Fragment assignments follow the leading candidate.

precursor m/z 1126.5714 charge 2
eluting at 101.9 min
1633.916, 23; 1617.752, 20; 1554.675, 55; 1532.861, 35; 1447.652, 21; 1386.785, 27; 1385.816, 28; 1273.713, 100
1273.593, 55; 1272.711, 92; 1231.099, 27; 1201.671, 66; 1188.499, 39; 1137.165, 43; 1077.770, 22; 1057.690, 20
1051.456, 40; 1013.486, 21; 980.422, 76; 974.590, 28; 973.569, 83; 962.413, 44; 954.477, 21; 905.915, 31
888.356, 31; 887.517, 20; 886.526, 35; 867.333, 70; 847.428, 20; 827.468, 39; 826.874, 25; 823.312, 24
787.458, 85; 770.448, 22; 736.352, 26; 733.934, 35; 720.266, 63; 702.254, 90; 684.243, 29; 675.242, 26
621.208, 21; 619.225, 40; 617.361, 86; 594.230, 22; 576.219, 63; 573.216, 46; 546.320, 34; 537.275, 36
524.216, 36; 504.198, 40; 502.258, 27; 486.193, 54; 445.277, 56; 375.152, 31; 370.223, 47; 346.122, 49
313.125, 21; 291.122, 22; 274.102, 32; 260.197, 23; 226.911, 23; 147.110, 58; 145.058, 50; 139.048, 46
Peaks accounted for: y1 +K at 147.110; y2 +I at 260.197; y4 +GQ at 445.277; y5 +T at 546.320; y6 +A at 617.361; y8 +GL at 787.458; y9 +V at 886.526; y10 +S at 973.569; y12 +DL at 1201.671; y13 +A at 1272.711; y14 +I at 1385.816; y15 +F at 1532.861; y16 +T at 1633.916; b2 +SG at 145.058; b3 +E at 274.102; b4 +T at 375.152; b5 +E at 504.198; b6 +D at 619.225; b7 +T at 720.266; b8 +F at 867.333; b9 +I at 980.422; b10 +A at 1051.456; y8-NH3 at 770.448; b7-H2O at 702.254; b9-H2O at 962.413; b14-H2O at 1447.652; b16-H2O at 1617.752; internal TED at 346.122; y13 isotope at 1273.713
Ranked matches:
1) SGETEDTFIADLSVGLATGQIK (confidence 0.99)
Formula: C97H158N24O37
Theoretical neutral mass: 2251.1220 Da
Explained intensity: 57%
Cleavages seen: 17 of 21
Order taken from the database: S1-G2, D11-L12, G15-L16, G19-Q20

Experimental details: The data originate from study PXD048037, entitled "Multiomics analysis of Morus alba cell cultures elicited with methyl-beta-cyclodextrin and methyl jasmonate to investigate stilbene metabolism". Sample from Morus alba. Experimental condition: material: suspension culture cells; extract: total protein, phenol extraction, tryptic digest. Digest: trypsin. Run on 6550 iFunnel Q-TOF LC/MS, fragmented with CID.